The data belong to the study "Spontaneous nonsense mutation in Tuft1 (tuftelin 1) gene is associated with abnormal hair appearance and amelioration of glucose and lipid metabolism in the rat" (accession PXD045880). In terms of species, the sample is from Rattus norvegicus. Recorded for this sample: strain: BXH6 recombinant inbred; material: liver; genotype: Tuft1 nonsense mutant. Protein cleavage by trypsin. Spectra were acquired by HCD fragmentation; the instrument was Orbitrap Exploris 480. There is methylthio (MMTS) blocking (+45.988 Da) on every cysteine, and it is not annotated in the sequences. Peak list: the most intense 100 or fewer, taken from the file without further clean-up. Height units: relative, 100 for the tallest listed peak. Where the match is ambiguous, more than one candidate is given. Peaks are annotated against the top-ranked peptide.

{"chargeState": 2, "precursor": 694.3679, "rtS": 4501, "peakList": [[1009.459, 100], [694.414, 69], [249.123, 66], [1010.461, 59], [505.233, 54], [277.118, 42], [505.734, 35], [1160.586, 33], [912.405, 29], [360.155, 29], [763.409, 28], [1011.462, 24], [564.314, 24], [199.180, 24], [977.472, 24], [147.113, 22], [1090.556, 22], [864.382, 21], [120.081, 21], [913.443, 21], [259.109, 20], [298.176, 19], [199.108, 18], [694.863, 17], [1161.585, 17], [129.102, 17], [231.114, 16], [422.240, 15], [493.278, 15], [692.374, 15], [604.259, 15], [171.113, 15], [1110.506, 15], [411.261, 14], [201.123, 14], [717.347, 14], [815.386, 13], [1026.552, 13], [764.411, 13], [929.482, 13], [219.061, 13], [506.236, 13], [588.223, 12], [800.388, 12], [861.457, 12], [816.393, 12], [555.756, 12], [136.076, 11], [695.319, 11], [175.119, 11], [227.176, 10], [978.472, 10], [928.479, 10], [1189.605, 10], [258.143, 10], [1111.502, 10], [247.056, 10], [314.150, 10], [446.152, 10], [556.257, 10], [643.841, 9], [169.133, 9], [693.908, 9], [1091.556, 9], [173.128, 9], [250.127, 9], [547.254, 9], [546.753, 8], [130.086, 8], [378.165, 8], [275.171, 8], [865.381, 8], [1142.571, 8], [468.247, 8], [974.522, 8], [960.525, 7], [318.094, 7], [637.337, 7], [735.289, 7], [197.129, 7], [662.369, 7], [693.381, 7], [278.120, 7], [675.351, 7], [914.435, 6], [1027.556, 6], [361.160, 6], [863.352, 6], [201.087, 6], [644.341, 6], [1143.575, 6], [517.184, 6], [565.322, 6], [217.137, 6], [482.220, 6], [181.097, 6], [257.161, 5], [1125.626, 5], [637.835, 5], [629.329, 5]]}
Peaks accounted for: a2 171.113 | y1 175.119 | b2-H2O 181.097 | b2 199.108 | b3 298.176 | b4 411.261 | y4 547.254 | y5 604.259 | y11^2 643.841 | y11^2 isotope 644.341 | prec-CH4SO^2 662.369 | y6 717.347 | y7-CH4SO 800.388 | y7 864.382 | y7 isotope 865.381 | y8 977.472 | y8 isotope 978.472 | y9-CH4SO 1026.552 | y9-CH4SO isotope 1027.556 | y9 1090.556 | y9 isotope 1091.556 | y10-CH4SO 1125.626 | y10 1189.605
Proposed peptide: TPVLLM(+15.99)LGQEDR (confidence 99%)
Explained intensity: 18%; Protein match: Acylamino-acid-releasing enzyme (Apeh, P13676); Position in protein: 665-676; Species: Rattus norvegicus; Order taken from the database: Q9-D11
Further peaks fit a co-eluting peptide: EFTPCAQAAFQK/2 at m/z 693.81, with y1 147.113 | y2 275.171 | b2 277.118 | b3 378.165 | y3 422.240 | y4 493.278 | y5 564.314 | y6 692.374 | y7 763.409 | y8 912.405 | y9 1009.459 | y10 1110.506